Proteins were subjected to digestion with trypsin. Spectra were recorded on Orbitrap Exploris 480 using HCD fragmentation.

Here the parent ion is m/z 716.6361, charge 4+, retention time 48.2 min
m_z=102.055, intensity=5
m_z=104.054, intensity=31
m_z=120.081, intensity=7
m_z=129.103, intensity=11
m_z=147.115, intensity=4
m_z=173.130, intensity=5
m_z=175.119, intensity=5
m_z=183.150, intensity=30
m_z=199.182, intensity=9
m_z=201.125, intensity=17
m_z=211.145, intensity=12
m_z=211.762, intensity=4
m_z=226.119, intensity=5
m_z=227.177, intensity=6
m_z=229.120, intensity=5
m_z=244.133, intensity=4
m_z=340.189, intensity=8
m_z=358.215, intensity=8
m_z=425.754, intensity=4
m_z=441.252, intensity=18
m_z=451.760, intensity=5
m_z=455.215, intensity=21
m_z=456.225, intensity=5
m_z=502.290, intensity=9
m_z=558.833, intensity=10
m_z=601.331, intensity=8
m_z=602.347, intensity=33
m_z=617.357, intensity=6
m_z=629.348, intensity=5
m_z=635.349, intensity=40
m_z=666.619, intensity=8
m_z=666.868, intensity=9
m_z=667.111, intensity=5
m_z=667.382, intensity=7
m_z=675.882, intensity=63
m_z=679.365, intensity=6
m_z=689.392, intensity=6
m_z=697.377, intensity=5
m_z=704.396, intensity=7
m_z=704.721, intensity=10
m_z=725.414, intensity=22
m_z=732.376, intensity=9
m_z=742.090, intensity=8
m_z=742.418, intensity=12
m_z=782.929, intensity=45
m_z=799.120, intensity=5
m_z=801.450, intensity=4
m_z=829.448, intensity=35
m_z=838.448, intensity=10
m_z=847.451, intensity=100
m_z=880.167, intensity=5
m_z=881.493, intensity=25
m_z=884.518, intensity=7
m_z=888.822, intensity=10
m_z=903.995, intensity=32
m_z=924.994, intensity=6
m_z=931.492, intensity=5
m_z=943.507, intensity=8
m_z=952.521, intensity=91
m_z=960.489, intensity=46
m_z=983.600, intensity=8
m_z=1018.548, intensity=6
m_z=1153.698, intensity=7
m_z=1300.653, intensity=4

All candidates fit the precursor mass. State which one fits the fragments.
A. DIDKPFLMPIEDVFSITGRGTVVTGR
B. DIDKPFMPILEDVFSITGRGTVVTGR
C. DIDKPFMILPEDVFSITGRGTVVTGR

A - DIDKPFLMPIEDVFSITGRGTVVTGR.

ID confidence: near certain
Peaks accounted for: y(16)(2+) = 847.451, y(18)(2+) = 952.521, y(13)(2+) = 675.882, b(8) = 960.489, y(15)(2+) = 782.929, y(18)(3+) = 635.349, b(7) = 829.448, y(12)(2+) = 602.347, y(17)(2+) = 903.995, Imm-M = 104.054, int PI-CO = 183.150, y(14)(2+) = 725.414, b(4)-NH3 = 455.215, a(2) = 201.125, int PI = 211.145, y(11)(2+) = 558.833, y(16)-H2O(2+) = 838.448, y(13)-H2O(2+) = 666.868, y(10)(2+) = 502.290, int PIE = 340.189, int PFL = 358.215, y(18)-H2O(2+) = 943.507, Imm-F = 120.081, y(9)-H2O = 884.518, y(7) = 689.392, y(1) = 175.119, b(2) = 229.120, y(9)(2+) = 451.760, Imm-E = 102.055, int DK = 244.133, a(7) = 801.450